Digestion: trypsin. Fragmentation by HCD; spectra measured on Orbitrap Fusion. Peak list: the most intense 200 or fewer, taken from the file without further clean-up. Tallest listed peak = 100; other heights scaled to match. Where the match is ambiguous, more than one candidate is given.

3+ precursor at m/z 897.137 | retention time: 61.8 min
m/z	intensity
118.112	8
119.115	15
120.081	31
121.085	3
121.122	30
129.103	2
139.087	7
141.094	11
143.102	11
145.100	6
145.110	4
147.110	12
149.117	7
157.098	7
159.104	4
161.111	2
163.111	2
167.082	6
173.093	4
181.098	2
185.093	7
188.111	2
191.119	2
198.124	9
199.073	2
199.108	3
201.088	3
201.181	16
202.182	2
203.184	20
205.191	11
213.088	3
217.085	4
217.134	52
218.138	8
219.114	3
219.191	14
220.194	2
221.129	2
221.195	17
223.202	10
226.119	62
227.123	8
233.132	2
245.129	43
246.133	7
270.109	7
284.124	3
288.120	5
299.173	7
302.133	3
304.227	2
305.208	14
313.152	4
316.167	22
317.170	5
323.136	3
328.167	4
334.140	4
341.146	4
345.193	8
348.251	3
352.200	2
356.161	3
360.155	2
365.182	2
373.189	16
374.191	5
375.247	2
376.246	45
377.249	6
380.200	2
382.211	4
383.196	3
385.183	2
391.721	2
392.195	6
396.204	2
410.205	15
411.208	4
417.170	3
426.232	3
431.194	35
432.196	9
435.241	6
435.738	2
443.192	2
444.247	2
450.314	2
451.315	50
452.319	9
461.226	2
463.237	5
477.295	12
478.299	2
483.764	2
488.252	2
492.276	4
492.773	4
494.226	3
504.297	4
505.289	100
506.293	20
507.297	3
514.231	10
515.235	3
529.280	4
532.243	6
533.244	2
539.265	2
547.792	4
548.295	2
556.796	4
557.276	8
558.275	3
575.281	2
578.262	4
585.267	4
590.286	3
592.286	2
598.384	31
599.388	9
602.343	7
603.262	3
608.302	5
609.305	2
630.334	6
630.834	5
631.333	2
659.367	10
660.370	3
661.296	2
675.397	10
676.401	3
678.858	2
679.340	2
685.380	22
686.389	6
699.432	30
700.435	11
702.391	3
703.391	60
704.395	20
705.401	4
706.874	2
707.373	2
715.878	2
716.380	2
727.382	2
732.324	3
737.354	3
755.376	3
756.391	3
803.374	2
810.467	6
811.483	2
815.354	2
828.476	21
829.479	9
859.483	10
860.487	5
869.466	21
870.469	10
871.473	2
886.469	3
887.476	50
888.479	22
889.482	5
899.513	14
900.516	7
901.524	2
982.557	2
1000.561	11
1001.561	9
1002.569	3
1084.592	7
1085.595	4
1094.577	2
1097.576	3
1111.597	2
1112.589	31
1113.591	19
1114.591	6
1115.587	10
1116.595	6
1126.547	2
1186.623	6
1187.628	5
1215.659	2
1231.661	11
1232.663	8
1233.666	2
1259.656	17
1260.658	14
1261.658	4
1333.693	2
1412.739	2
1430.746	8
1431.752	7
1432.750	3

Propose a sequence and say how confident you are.
[+304.2054]-AEPTPSPQFPFADTAETFK[+304.2054] (0.99)

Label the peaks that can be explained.
y1	451.315
y2	598.384
y3	699.432
y4	828.476
y5	899.513
y6	1000.561
y7	1115.587
y8	1186.623
y9	1333.693
y10	1430.746
y10²⁺	715.878
b1	376.246
b2	505.289
b3	602.343
b4	703.391
b6	887.476
b8	1112.589
b9	1259.656
y4-H2O	810.467
y6-H2O	982.557
y7-H2O	1097.576
y10-H2O	1412.739
y10-H2O²⁺	706.874
b4-H2O	685.380
b6-H2O	869.466
b8-H2O	1094.577
a1	348.251
a2	477.295
a4	675.397
a6	859.483
a8	1084.592
a9	1231.661
int(PS-CO)	157.098
int(PS-H2O)	167.082
int(TA)	173.093
int(PT-H2O)	181.098
int(PS)	185.093
int(FA-CO)	191.119
int(PQ-CO)	198.124
int(PT)	199.108
int(AE)	201.088
int(FP-CO)	217.134
int(FA)	219.114
int(PQ)	226.119
int(FP)	245.129
int(ADT-H2O)	270.109
int(TAE-H2O)	284.124
int(ADT)	288.120
int(TAE)	302.133
int(SPQ)	313.152
int(PFA)	316.167
int(FAD)	334.140
int(PQF)	373.189
int(FPF)	392.195
int(PSPQ)	410.205
int(PFAD)	431.194
int(PFADT)	532.243
int(PTPSPQ)	608.302
reporter	118.112
reporter	119.115
reporter	121.122
int(FP-CO) isotope	218.138
int(PQ) isotope	227.123
int(FP) isotope	246.133
int(PFA) isotope	317.170
int(PQF) isotope	374.191
b1 isotope	377.249
int(PSPQ) isotope	411.208
int(PFAD) isotope	432.196
y1 isotope	452.319
a2 isotope	478.299
b2 isotope	506.293
b2 2nd isotope	507.297
int(PFADT) isotope	533.244
y2 isotope	599.388
int(PTPSPQ) isotope	609.305
a4 isotope	676.401
b4-H2O isotope	686.389
y3 isotope	700.435
b4 isotope	704.395
b4 2nd isotope	705.401
y10-H2O²⁺ isotope	707.373
y10²⁺ isotope	716.380
y4 isotope	829.479
a6 isotope	860.487
b6-H2O isotope	870.469
b6-H2O 2nd isotope	871.473
b6 isotope	888.479
b6 2nd isotope	889.482
y5 isotope	900.516
y5 2nd isotope	901.524
y6 isotope	1001.561
y6 2nd isotope	1002.569
a8 isotope	1085.595
b8 isotope	1113.591
b8 2nd isotope	1114.591
y7 isotope	1116.595
y8 isotope	1187.628
a9 isotope	1232.663
a9 2nd isotope	1233.666
b9 isotope	1260.658
b9 2nd isotope	1261.658
y10 isotope	1431.752
y10 2nd isotope	1432.750

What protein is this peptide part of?
Titin (A0A8D0P1X1), residues 828 to 846; number of other genes with the same peptide: 31.